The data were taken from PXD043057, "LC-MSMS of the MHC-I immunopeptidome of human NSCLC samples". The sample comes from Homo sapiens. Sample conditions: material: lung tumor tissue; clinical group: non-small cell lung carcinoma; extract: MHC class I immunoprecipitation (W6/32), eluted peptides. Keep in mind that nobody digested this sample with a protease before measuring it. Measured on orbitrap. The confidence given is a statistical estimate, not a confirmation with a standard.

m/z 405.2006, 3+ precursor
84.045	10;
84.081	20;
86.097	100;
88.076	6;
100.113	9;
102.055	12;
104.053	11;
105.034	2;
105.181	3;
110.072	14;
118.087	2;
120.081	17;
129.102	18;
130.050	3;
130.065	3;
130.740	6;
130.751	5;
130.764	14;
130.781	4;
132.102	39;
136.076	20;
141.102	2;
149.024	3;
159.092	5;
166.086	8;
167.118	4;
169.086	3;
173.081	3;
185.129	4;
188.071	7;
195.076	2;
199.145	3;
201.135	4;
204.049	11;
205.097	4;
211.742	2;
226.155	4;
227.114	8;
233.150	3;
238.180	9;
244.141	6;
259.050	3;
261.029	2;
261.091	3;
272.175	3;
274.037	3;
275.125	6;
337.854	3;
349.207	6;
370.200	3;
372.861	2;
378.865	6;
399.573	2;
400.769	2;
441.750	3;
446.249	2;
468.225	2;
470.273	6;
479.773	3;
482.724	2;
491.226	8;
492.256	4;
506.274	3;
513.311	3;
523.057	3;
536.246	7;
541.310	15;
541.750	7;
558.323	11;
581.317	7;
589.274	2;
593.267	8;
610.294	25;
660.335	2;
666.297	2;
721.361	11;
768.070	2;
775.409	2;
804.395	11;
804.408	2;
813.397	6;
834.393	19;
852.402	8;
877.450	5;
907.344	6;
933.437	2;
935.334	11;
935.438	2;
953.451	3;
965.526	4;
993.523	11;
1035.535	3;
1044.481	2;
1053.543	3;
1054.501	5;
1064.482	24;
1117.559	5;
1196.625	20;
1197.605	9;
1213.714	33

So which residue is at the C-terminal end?
Leucine or isoleucine (L/I).

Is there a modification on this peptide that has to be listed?
Negative.

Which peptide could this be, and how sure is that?
SRYEGKMETL (99%)

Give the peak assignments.
86.10 is Imm-L/I, 132.10 is y1, 1064.48 is b9-18, 136.08 is Imm-Y, 84.08 is Imm-K-17, 834.39 is b7-18, 102.06 is Imm-E, 721.36 is b6, 104.05 is Imm-M, 84.05 is Imm-E-18, 593.27 is b5, 491.23 is b8^2+, 852.40 is b7, 227.11 is b2-17, 536.25 is b4, 541.75 is b9^2+, 244.14 is b2, 233.15 is y2, 660.34 is y6-18

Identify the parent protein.
E3 ubiquitin-protein ligase CBL (CBL, P22681), residues 100 to 109.

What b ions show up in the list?
b2, b4, b5, b6, b7, b8 and b9.